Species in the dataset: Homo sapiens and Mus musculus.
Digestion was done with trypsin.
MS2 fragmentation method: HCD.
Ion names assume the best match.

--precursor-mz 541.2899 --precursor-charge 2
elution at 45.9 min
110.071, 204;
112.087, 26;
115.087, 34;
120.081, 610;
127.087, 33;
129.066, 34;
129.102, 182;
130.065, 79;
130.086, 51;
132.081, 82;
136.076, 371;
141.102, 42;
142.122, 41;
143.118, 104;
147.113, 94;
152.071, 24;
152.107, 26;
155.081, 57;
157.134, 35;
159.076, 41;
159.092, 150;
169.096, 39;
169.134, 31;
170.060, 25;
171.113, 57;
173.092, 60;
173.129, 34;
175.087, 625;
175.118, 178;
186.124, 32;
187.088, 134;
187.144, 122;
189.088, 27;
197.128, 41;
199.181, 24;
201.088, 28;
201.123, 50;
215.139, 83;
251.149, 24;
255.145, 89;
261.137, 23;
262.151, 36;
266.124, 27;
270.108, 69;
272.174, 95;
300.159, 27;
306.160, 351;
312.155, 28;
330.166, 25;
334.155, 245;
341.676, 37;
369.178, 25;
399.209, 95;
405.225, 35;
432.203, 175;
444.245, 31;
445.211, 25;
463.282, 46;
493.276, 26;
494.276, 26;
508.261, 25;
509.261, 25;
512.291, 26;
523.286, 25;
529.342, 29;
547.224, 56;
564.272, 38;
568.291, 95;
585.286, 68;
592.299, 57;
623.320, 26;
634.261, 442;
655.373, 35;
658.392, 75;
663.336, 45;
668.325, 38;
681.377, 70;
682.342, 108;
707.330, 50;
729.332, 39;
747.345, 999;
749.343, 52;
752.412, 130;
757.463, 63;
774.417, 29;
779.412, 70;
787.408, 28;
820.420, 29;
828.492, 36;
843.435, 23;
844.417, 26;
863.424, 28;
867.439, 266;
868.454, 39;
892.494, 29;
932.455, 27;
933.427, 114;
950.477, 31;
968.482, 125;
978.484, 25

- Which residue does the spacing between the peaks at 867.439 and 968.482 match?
  The residue mass of threonine (T) is 101.048, which matches the gap of 101.043.

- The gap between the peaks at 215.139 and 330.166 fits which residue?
  Observed difference: 115.027. Matching residue: aspartate (D). Residue mass: 115.027.

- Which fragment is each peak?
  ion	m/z
Imm-R-NH3	112.087
Imm-Y	136.076
y1	175.118
a2	187.144
b2-H2O	197.128
b2	215.139
b3-H2O	312.155
b3	330.166
y3	405.225
y4	568.291
y5	681.377
y6	752.412
y7	867.439
y8-H2O	950.477
y8	968.482

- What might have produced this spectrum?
  LTDALYMVR (near certain)
Likely co-fragmented peptide: FWLSDC(cam)PR (2+), giving y2 272.174, b2 334.155, y3 432.203, y5 634.261, y6 747.345, y7 933.427